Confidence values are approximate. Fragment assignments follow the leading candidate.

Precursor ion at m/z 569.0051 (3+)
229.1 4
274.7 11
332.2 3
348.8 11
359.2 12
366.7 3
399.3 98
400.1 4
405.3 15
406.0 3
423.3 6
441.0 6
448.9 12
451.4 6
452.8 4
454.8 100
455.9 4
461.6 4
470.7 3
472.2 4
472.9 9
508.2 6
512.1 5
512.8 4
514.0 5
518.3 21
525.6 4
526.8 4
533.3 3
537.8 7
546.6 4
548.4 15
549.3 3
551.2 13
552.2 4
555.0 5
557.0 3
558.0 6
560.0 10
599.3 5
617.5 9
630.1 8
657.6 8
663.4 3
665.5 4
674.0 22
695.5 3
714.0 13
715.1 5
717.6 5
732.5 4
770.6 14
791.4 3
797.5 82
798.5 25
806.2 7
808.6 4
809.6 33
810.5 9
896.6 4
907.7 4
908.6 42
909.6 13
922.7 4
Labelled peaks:
359.2 y3
472.2 y4
797.5 y7
399.3 y7^2
896.6 y8
448.9 y8^2
599.3 b2
348.8 b3^2
809.6 b4
405.3 b4^2
908.6 b5
454.8 b5^2
617.5 b8^2
674.0 b9^2
798.5 y7+i
810.5 b4+i
909.6 b5+i
Sequence: [TMTpro]-FFPLVPDLLSPR
Match confidence: 90%
Formula: C77[13C]7H130N16[15N]2O19 | Mass error: -0.0 ppm | Backbone bonds with an ion: 6 of 11 | From protein: Methyltransferase HEMK2 (HEMK2, Q9Y5N5) | Protein positions: 155-166 | Observed mass: 1703.993 Da | Order not fixed by the main ion series: F1-F2, P6-L8, S10-R12

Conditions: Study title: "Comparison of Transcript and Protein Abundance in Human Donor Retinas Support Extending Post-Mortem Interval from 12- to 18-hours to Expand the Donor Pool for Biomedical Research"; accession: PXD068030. Sample organism: Homo sapiens. Sample details: material: retina (macular punch inferior to fovea); mixed in multiplex: post-mortem interval 12 h and 18 h, 7 donors; fraction: high pH fraction 40% acetonitrile. The peptides come from proteins digested with trypsin. Fragmentation: CID; instrument: Orbitrap Eclipse. Fragment tolerance: 0.5 m/z.